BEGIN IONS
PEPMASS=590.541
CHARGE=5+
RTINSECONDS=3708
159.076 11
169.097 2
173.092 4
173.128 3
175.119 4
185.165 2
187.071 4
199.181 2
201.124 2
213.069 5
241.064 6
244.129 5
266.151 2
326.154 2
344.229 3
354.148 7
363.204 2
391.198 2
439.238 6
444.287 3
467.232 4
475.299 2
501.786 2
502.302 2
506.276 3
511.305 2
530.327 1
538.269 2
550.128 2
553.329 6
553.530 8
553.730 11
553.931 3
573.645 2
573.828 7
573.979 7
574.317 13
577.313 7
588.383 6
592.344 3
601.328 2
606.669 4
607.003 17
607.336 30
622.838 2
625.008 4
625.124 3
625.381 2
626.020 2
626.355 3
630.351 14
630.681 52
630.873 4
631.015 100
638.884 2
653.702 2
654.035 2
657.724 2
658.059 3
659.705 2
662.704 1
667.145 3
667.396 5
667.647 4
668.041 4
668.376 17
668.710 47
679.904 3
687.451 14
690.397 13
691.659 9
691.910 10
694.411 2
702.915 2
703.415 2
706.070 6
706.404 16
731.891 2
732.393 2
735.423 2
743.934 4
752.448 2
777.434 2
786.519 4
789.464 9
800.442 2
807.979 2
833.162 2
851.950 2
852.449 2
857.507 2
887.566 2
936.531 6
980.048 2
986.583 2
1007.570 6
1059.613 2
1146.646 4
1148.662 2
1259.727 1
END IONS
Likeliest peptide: DAPPAPTKSLSGIVKQVLSGDTVVIRATK (0.90)
Share of listed intensity explained: 18% | Bonds covered: 15 of 28 | Protein: Staphylococcal nuclease domain-containing protein 1 (Tudor-SN, Q9W0S7) | Protein positions: 16-44 | Organism: Drosophila melanogaster | Neutral mass: 2947.669 Da
Annotated peaks: {"159.076": "a2", "187.071": "b2", "344.229": "y6^2", "444.287": "y8^2", "475.299": "y4", "553.329": "y27^5", "553.530": "y27^5 13C", "553.730": "y27^5 13C2", "553.931": "y27^5 13C3", "573.828": "y11^2", "588.383": "y5", "657.724": "y19^3", "658.059": "y19^3 13C", "679.904": "y13^2", "687.451": "y6", "735.423": "y14-NH3^2", "743.934": "y14^2", "786.519": "y7", "807.979": "y15^2", "833.162": "y24^3", "857.507": "y16^2", "887.566": "y8", "936.531": "b19-H2O^2", "1059.613": "y10", "1146.646": "y11", "1259.727": "y12"}
Probable co-eluting peptide: TAAFVLAMLSR/2 at m/z 590.33, with b2 173.092, y1 175.119, b3 244.129, b4 391.198, y4 506.276, y5 577.313, y6 690.397, y7 789.464, y9 1007.570

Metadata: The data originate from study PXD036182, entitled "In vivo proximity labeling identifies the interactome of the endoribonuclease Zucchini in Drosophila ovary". The sample under study is from Drosophila melanogaster. The sample: material: ovary; genotype: transgenic Zucchini-TurboID; treatment: bait: Zucchini-TurboID; extract: streptavidin-enriched biotinylated peptides. The protease here was trypsin. The measurements used Orbitrap Eclipse as the mass spectrometer and HCD for fragmentation.